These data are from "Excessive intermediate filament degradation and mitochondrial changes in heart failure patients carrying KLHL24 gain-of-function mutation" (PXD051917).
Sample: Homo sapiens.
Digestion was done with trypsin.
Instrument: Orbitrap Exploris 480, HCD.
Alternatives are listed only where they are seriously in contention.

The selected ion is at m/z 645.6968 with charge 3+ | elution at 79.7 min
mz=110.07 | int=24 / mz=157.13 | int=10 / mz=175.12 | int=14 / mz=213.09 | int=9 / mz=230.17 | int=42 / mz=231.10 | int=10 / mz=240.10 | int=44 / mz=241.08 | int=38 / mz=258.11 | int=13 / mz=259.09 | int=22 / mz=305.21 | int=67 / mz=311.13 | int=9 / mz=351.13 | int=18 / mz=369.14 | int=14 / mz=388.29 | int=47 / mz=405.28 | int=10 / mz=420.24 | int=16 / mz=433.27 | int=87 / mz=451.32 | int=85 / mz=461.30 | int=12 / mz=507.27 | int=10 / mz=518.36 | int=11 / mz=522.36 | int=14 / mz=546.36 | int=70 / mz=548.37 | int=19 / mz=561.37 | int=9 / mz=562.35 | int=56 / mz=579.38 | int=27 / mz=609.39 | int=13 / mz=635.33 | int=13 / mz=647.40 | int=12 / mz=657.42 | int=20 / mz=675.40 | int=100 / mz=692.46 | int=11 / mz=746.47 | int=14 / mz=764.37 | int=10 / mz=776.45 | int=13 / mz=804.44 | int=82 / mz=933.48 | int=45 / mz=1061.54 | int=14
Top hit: none found